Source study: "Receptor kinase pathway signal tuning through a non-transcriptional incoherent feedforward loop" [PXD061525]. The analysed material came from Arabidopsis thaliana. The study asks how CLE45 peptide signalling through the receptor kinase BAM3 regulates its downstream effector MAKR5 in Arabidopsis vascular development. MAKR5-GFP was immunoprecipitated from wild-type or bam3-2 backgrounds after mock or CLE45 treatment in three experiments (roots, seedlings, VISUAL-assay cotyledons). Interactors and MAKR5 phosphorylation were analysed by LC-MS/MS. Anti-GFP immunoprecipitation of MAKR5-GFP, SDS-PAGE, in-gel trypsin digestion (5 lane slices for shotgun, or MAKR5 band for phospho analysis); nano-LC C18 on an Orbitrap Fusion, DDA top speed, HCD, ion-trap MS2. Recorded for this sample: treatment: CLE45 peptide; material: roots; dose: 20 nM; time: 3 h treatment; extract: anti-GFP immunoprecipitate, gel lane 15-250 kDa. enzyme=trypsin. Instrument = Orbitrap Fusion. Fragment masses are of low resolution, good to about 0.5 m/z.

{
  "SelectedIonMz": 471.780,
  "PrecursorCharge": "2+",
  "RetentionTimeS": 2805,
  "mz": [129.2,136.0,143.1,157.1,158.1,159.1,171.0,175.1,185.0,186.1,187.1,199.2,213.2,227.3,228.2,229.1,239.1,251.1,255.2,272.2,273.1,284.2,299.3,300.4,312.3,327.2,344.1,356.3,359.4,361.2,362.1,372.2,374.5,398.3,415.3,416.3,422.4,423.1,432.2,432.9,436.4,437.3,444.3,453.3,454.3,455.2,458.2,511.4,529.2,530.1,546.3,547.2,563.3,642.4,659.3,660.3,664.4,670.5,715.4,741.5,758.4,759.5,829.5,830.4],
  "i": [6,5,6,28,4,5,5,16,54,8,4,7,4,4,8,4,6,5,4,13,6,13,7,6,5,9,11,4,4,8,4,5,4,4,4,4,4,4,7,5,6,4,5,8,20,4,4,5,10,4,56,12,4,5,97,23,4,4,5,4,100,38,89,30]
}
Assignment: IAVLNAWR (confident, 99%)
PTMs: none
Explained intensity: 72%
Bonds covered: 7 of 7
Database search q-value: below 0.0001
Order taken from the database: none
Matched peaks: y_1-H2O or a_2 at 157.1; Imm-W at 159.1; y_1 at 175.1; b_2 at 185.0; b_3 at 284.2; y_2-NH3 at 344.1; y_2 at 361.2; y_3 at 432.2; b_5 at 511.4; y_4-NH3 at 529.2; y_4-NH3 iso1 at 530.1; y_4 at 546.3; y_4 iso1 at 547.2; y_5-NH3 at 642.4; y_5 at 659.3; y_5 iso1 at 660.3; y_6-NH3 at 741.5; y_6 at 758.4; y_6 iso1 at 759.5; y_7 at 829.5; y_7 iso1 at 830.4